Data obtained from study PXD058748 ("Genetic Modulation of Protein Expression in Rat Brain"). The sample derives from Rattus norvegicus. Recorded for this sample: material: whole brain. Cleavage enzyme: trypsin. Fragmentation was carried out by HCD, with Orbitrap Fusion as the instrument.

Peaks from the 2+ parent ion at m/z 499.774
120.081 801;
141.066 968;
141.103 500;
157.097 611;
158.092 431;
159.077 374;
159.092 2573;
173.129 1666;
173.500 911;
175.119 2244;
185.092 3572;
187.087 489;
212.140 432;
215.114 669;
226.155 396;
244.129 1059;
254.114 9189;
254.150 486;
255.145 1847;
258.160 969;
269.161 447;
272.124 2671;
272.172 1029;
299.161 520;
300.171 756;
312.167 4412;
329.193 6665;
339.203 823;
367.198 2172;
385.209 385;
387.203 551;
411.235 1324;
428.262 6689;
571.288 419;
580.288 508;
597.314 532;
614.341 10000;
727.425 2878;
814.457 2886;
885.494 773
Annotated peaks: 141.07 is int. AS-H2O | 157.10 is a2 | 158.09 is y1-NH3 | 159.08 is int. AS | 159.09 is Imm-W | 175.12 is y1 | 185.09 is b2 | 244.13 is a3 | 254.11 is b3-H2O | 254.15 is int. VGP | 255.15 is y2-NH3 | 272.12 is b3 | 272.17 is y2 | 299.16 is y5-NH3 2+ | 300.17 is int. LW | 312.17 is y3-NH3 | 329.19 is y3 | 367.20 is b4-H2O | 385.21 is b4 | 387.20 is int. SLW | 411.24 is y4-NH3 | 428.26 is y4 | 571.29 is b5 | 597.31 is y5-NH3 | 614.34 is y5 | 727.43 is y6 | 814.46 is y7 | 885.49 is y8
ID: [Acetyl]-AASLWVGPR (very high)
Modifications: acetylation on the N-terminus | Elemental formula: C46H71N13O12 | Matched intensity: 89% | Bonds covered: 8 of 8 | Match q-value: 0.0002 | From protein: Annexin A3 (Anxa3, P14669) | Position in protein: 2-10 | Precursor neutral mass: 997.533 Da | Residues whose order the peaks leave open: none